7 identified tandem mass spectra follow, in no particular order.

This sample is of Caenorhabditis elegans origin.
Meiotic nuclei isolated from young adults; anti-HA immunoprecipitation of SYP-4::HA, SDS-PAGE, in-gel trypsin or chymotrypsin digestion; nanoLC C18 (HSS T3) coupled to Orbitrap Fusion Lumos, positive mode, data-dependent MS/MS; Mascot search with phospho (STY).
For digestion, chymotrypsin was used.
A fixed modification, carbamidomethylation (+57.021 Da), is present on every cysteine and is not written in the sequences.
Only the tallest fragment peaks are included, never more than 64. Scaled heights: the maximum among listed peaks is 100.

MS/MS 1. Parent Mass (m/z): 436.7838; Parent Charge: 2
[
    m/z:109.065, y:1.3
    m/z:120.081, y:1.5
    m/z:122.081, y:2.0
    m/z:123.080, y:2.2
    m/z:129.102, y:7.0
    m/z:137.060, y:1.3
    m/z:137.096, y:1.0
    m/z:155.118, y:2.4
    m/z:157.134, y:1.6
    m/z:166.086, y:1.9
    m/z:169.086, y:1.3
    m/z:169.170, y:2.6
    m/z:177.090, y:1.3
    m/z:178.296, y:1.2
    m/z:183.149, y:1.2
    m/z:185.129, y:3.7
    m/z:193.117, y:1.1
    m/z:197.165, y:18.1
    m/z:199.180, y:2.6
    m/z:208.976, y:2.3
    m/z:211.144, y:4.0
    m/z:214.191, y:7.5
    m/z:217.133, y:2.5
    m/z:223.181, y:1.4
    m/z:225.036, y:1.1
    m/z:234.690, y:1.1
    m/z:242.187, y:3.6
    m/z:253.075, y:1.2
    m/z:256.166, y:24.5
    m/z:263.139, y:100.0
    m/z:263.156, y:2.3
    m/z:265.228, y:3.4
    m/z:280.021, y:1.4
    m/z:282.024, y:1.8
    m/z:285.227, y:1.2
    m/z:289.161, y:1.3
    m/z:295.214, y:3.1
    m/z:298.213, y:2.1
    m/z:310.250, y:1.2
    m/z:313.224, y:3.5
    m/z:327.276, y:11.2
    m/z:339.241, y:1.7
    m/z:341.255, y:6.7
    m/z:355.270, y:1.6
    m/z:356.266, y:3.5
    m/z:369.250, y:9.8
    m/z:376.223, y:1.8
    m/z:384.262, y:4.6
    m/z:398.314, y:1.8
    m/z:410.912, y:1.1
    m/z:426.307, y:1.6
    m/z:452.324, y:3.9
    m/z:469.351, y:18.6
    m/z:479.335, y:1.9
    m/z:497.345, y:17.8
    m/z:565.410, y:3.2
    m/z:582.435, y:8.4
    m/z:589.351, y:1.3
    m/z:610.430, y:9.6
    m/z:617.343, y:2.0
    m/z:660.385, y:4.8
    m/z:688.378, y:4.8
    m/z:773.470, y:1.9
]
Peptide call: KIAALIPF
Match confidence: 95%
Source protein: Cytochrome c domain-containing protein (cyc-1, Q18853)
Position in protein: 243-250
Neutral mass: 871.553 Da
Annotated peaks: 120.081: Imm-F, 157.134: internal IA-CO, 166.086: y1, 183.149: internal IP-CO, 185.129: internal IA, 211.144: internal IP, 214.191: a2, 242.187: b2, 256.166: internal IAA, 263.139: y2, 285.227: a3, 295.214: b3-H2O, 298.213: internal ALI, 313.224: b3, 356.266: a4, 369.250: internal IAAL, 376.223: y3, 384.262: b4, 469.351: a5, 479.335: b5-H2O, 497.345: b5, 582.435: a6, 610.430: b6

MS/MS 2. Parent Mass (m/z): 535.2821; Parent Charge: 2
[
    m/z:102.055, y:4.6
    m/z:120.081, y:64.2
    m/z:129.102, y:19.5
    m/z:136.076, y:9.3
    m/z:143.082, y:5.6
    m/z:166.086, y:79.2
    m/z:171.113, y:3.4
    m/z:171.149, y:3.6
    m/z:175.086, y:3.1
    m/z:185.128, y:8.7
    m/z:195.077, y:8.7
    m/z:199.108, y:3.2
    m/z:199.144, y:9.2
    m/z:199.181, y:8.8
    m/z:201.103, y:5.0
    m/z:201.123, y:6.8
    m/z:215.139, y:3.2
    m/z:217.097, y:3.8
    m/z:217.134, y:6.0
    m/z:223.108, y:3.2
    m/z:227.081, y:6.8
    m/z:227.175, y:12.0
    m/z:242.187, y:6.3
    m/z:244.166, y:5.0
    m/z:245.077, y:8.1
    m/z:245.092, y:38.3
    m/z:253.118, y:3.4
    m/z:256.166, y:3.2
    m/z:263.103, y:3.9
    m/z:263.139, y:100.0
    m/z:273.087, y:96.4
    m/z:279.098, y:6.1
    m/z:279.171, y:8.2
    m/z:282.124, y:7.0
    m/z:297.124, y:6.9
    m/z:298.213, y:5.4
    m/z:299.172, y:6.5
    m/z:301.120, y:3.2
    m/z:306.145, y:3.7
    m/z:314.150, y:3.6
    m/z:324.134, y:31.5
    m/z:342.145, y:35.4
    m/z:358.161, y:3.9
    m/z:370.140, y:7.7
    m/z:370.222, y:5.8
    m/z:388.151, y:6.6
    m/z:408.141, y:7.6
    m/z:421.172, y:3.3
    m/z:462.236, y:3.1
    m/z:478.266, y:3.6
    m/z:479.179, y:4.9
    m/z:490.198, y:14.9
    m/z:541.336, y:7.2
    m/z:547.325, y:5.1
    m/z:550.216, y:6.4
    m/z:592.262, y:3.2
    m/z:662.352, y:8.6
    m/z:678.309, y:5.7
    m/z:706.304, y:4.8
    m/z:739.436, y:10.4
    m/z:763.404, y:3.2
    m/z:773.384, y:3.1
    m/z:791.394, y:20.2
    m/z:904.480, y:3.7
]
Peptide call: LKAAYDELF
Match confidence: 85%
Source protein: T-complex protein 11-like protein 1 (CELE_M05D6.2, G5ECL1)
Position in protein: 262-270
Neutral mass: 1068.550 Da
Annotated peaks: 102.055: Imm-E, 120.081: Imm-F, 136.076: Imm-Y, 166.086: y1, 242.187: b2, 279.171: y2, 306.145: internal AAY, 358.161: internal DEL, 408.141: internal YDE, 421.172: internal AAYD, 479.179: internal AYDE, 547.325: b5, 662.352: b6, 763.404: a7, 773.384: b7-H2O, 791.394: b7, 904.480: b8

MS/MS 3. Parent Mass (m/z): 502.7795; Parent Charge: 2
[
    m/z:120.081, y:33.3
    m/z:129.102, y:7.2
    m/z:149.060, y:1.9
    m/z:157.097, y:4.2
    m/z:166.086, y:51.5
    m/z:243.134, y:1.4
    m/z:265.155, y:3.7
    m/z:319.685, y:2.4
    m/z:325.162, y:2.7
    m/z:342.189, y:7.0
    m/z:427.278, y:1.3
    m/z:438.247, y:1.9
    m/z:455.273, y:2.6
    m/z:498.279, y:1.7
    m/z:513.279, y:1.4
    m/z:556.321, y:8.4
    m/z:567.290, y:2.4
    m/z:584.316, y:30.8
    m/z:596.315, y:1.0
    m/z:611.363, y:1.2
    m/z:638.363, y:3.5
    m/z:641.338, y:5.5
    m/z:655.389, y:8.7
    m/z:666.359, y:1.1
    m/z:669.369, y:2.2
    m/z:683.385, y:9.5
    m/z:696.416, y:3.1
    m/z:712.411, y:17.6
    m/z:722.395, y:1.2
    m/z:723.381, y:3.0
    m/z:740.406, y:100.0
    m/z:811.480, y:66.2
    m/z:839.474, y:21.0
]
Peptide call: ANRLEVGVF
Match confidence: 98%
Source protein: Galectin (lec-5, G5EFI4)
Position in protein: 143-151
Neutral mass: 1003.544 Da
Annotated peaks: 120.081: Imm-F, 129.102: internal VG-CO, 157.097: internal VG, 166.086: y1, 243.134: internal LE, 265.155: y2, 325.162: b3-NH3, 342.189: b3, 427.278: a4, 438.247: b4-NH3, 455.273: b4, 513.279: internal NRLE, 556.321: a5, 567.290: b5-NH3, 584.316: b5, 655.389: a6, 666.359: b6-NH3, 683.385: b6, 712.411: a7, 722.395: b7-H2O, 723.381: b7-NH3, 740.406: b7, 811.480: a8, 839.474: b8

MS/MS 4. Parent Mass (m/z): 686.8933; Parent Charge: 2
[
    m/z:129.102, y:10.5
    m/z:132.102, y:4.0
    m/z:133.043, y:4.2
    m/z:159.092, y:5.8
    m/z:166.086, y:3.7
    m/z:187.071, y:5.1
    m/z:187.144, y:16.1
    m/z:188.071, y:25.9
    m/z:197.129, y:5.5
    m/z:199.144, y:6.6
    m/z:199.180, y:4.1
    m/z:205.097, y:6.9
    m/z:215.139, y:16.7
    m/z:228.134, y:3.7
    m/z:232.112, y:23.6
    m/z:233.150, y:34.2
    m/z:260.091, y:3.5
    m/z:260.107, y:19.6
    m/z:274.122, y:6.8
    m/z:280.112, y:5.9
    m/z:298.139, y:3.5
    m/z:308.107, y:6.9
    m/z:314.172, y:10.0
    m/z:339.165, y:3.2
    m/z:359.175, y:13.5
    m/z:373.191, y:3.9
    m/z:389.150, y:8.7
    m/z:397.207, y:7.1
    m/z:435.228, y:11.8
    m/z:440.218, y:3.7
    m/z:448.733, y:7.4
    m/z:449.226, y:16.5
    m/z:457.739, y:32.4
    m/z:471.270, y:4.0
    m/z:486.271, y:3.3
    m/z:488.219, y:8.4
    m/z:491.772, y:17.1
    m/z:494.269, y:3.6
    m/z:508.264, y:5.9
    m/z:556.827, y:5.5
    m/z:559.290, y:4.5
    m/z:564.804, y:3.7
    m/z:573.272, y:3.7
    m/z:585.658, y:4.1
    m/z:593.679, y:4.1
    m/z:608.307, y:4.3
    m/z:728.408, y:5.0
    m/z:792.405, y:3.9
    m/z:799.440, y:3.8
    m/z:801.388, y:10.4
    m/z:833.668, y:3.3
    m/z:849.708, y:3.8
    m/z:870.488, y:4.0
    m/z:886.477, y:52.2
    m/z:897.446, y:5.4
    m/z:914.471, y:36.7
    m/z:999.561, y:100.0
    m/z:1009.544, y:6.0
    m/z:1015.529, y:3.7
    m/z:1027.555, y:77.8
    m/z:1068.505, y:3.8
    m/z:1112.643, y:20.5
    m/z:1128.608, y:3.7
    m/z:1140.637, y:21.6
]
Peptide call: DAKRTDNLIITL
Match confidence: 98%
Source protein: Probable very-long-chain enoyl-CoA reductase art-1 (art-1, Q9N5Y2)
Position in protein: 9-20
Neutral mass: 1371.772 Da
Annotated peaks: 132.102: y1, 187.071: b2, 215.139: y2-H2O, 233.150: y2, 298.139: b3-NH3, 448.733: b8-H2O^2, 449.226: b8-NH3^2, 457.739: b8^2, 471.270: b4, 801.388: b7, 886.477: a8, 897.446: b8-NH3, 914.471: b8, 999.561: a9, 1009.544: b9-H2O, 1027.555: b9, 1112.643: a10, 1140.637: b10

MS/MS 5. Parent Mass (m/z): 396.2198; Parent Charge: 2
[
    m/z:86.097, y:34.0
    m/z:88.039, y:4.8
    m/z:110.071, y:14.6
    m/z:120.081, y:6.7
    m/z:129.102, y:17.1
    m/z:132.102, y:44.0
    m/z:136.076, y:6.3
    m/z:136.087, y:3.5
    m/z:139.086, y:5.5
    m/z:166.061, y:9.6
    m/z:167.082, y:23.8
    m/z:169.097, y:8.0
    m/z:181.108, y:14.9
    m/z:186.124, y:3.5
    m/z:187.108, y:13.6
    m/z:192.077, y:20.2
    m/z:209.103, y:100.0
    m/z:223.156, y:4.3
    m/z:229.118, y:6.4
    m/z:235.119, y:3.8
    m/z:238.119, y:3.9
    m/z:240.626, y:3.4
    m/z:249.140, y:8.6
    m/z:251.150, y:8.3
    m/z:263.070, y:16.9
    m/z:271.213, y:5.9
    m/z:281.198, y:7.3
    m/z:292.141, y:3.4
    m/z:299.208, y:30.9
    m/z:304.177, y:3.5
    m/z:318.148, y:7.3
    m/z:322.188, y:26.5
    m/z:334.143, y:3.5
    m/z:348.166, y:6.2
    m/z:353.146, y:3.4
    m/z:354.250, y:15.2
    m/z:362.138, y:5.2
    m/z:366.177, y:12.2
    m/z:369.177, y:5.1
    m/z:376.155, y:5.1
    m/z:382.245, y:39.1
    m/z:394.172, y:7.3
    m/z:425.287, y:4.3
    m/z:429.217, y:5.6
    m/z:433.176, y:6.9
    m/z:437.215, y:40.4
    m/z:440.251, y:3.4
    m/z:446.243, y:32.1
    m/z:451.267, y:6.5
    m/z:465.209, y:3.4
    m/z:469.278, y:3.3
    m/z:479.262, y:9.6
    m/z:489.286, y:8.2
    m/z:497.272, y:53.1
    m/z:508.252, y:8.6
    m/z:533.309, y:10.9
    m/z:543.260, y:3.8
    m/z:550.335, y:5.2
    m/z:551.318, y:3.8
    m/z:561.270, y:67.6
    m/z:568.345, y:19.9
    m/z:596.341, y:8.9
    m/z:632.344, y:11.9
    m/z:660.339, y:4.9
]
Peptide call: KGIM(+15.99)DVL
Match confidence: 90%
Neutral mass: 790.425 Da
Annotated peaks: 86.097: Imm-L/I, 88.039: Imm-D, 132.102: y1, 169.097: b2-NH3, 186.124: b2, 271.213: a3, 281.198: b3-H2O, 299.208: b3, 318.148: internal GIM(+15.99), 362.138: internal M(+15.99)DV, 376.155: internal IM(+15.99)D, 382.245: b4-CH4SO, 429.217: b4-NH3, 433.176: internal GIM(+15.99)D, 446.243: b4, 497.272: b5-CH4SO, 543.260: b5-H2O, 561.270: b5, 596.341: b6-CH4SO, 632.344: a6, 660.339: b6

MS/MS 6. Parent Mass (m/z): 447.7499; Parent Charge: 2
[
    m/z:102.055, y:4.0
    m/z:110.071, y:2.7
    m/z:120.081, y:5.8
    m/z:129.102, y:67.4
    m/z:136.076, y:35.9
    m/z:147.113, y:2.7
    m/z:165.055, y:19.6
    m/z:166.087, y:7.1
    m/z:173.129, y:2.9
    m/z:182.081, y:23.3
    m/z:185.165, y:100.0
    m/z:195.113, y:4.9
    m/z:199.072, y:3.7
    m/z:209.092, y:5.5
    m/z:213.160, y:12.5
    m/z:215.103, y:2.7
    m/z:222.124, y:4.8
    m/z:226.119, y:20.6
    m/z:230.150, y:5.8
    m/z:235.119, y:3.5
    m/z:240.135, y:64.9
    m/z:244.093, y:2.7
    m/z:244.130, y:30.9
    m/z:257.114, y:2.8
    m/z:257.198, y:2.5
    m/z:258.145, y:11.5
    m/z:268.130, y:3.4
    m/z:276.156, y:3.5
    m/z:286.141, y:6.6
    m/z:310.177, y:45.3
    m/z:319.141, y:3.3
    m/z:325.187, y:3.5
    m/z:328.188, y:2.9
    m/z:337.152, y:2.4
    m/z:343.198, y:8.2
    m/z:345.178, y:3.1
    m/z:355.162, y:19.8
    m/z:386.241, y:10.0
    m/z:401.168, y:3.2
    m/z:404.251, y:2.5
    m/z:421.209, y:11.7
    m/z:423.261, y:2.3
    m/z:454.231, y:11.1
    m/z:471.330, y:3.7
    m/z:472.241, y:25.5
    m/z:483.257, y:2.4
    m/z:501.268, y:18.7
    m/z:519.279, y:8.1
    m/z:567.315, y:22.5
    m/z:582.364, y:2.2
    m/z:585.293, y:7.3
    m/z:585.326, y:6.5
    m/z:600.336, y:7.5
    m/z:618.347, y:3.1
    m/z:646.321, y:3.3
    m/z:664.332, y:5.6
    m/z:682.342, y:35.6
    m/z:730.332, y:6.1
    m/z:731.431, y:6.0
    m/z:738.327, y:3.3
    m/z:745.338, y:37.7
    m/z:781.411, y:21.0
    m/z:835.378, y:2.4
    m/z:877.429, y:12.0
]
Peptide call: LVDKEKY
Match confidence: 90%
Source protein: Probable delta-1-pyrroline-5-carboxylate synthase (alh-13, P54889)
Position in protein: 389-395
Neutral mass: 893.485 Da
Annotated peaks: 102.055: Imm-E, 136.076: Imm-Y, 182.081: y1, 185.165: a2, 213.160: b2, 310.177: y2, 328.188: b3, 343.198: internal VDK, 386.241: internal KEK, 421.209: y3-H2O, 472.241: internal VDKE, 501.268: internal DKEK, 567.315: y4, 585.326: b5, 664.332: y5-H2O, 682.342: y5, 781.411: y6

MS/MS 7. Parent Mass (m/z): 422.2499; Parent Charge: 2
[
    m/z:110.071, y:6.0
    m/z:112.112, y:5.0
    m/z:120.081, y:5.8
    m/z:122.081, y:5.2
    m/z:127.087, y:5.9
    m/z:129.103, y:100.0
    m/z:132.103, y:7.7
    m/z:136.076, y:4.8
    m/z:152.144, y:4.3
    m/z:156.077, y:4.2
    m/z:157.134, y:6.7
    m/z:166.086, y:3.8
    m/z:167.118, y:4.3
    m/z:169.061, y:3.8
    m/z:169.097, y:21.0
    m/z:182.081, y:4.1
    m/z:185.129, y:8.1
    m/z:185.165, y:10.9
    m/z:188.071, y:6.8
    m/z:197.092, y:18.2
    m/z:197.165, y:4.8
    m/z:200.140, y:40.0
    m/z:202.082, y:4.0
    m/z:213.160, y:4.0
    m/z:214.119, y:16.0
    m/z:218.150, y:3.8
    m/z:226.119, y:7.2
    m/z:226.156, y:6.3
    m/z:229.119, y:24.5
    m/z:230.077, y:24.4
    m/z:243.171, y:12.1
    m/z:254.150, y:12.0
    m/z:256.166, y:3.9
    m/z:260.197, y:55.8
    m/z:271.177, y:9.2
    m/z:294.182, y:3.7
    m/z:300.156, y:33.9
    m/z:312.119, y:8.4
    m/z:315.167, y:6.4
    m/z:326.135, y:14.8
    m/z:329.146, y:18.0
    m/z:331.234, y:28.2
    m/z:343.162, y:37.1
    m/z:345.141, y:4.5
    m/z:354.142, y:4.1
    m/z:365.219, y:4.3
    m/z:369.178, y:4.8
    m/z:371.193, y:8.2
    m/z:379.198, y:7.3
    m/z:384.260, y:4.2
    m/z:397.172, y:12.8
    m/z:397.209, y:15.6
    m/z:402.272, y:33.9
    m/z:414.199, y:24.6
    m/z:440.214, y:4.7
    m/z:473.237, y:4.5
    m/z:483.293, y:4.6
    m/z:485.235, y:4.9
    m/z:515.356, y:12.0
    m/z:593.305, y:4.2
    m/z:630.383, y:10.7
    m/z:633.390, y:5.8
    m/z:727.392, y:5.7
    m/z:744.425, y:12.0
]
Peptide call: VNDLAAKL
Match confidence: 99%
Source protein: Malate dehydrogenase (CELE_VF13D12L.3, G5EDW8)
Position in protein: 384-391
Neutral mass: 842.485 Da
Annotated peaks: 132.103: y1, 197.092: b2-NH3, 214.119: b2, 243.171: y2-NH3, 256.166: internal LAA, 260.197: y2, 271.177: internal AAK, 300.156: internal DLA, 312.119: b3-NH3, 329.146: b3, 331.234: y3, 343.162: internal NDL, 371.193: internal DLAA, 384.260: y4-H2O, 402.272: y4, 414.199: internal NDLA, 515.356: y5, 630.383: y6, 727.392: y7-NH3, 744.425: y7